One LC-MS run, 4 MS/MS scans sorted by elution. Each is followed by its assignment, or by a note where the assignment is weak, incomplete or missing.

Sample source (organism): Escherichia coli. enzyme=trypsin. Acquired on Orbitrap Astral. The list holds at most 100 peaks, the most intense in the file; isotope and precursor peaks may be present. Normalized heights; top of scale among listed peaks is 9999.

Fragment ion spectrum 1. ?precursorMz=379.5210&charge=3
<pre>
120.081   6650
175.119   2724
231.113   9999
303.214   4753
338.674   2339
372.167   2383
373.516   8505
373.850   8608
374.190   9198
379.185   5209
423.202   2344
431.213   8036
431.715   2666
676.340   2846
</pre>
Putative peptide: QFNAN(-17.03)FEKR [more likely than not, 70%]
Peaks accounted for: 120.081 (immonium F) | 175.119 (y1) | 303.214 (y2) | 338.674 (y5^2) | 372.167 (b3-18) | 373.516 (p-18^3) | 373.850 (p-18^3 isotope) | 374.190 (y6^2) | 431.213 (y7^2) | 431.715 (y7^2 isotope) | 676.340 (y5)

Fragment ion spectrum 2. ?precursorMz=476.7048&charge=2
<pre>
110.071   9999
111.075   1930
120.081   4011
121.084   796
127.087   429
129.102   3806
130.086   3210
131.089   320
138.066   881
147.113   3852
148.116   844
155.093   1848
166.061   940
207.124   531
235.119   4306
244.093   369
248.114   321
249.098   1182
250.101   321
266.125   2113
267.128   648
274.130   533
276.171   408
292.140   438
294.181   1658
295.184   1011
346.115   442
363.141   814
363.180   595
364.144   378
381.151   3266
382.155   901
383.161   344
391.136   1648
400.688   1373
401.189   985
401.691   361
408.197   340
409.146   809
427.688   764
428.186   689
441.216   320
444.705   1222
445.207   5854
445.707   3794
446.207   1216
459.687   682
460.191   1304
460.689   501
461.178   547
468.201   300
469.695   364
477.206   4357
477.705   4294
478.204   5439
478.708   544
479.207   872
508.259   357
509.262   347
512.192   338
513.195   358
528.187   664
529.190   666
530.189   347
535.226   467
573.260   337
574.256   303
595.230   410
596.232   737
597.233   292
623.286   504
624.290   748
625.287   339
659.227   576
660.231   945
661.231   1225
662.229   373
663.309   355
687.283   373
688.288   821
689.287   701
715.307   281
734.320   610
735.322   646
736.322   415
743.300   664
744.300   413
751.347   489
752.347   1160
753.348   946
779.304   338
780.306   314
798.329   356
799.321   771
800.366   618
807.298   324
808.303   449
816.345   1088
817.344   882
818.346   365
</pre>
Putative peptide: HQDM(+15.99)MFK [more likely than not, 75%]; HQDMM(+15.99)FK [less likely, 20%]
The peaks do not settle the modification site.
Peaks accounted for under the best match: 110.071 (immonium H) | 111.075 (immonium H isotope) | 120.081 (immonium F) | 121.084 (immonium F isotope) | 129.102 (y1-18) | 130.086 (y1-17) | 131.089 (y1-17 isotope) | 147.113 (y1) | 148.116 (y1 isotope) | 248.114 (b2-18) | 249.098 (b2-17) | 250.101 (b2-17 isotope) | 266.125 (b2) | 267.128 (b2 isotope) | 276.171 (y2-18) | 294.181 (y2) | 363.141 (b3-18) | 364.144 (b3-18 isotope) | 381.151 (b3) | 382.155 (b3 isotope) | 383.161 (b3 2nd isotope) | 408.197 (y3-17) | 444.705 (p-64^2) | 508.259 (y4-64) | 528.187 (b4) | 595.230 (b5-64) | 623.286 (y5-64) | 659.227 (b5) | 687.283 (y5) | 751.347 (y6-64)

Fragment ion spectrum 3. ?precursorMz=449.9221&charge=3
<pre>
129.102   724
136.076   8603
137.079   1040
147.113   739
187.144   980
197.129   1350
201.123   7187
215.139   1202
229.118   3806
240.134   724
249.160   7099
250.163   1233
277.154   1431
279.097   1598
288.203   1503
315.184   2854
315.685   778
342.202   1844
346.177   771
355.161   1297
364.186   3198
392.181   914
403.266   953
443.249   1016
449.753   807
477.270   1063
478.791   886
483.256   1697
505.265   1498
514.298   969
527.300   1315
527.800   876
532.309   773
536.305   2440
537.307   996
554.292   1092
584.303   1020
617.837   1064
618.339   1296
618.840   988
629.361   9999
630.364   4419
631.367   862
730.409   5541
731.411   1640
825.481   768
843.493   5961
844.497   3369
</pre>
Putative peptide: IYN(+0.98)ILTPEQKK [almost certain, 99%]
Peaks accounted for: 129.102 (y1-18) | 136.076 (immonium Y) | 137.079 (immonium Y isotope) | 147.113 (y1) | 187.144 (int(LT-28)) | 197.129 (int(LT-18)) | 201.123 (int(N(+0.98)I-28)) | 215.139 (int(LT)) | 229.118 (int(N(+0.98)I)) | 249.160 (a2) | 250.163 (a2 isotope) | 277.154 (b2) | 279.097 (int(YN(+0.98))) | 315.184 (y5^2) | 315.685 (y5^2 isotope) | 342.202 (int(N(+0.98)IL)) | 355.161 (int(PEQ)) | 364.186 (a3) | 392.181 (b3) | 403.266 (y3) | 443.249 (int(N(+0.98)ILT)) | 477.270 (a4) | 478.791 (y8^2) | 483.256 (int(PEQK)) | 505.265 (b4) | 514.298 (y4-18) | 527.300 (y9-18^2) | 527.800 (y9-18^2 isotope) | 532.309 (y4) | 536.305 (y9^2) | 617.837 (y10^2) | 618.339 (y10^2 isotope) | 618.840 (y10^2 2nd isotope) | 629.361 (y5) | 630.364 (y5 isotope) | 631.367 (y5 2nd isotope) | 730.409 (y6) | 731.411 (y6 isotope) | 825.481 (y7-18) | 843.493 (y7) | 844.497 (y7 isotope)

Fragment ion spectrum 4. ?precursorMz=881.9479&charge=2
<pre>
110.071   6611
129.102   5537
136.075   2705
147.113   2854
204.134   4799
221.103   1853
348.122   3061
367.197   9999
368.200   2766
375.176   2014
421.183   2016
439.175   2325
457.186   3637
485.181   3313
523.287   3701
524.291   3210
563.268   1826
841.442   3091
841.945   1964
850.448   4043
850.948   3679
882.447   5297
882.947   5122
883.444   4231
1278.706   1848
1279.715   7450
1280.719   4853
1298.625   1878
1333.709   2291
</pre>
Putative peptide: EAM(+15.99)HPLTLMTVGVYGK [highly likely, 90%]
Peaks accounted for: 110.071 (immonium H) | 129.102 (y1-18) | 136.075 (immonium Y) | 147.113 (y1) | 204.134 (y2) | 348.122 (b3) | 367.197 (y3) | 368.200 (y3 isotope) | 421.183 (b4-64) | 457.186 (a4) | 485.181 (b4) | 523.287 (y5) | 1278.706 (y12)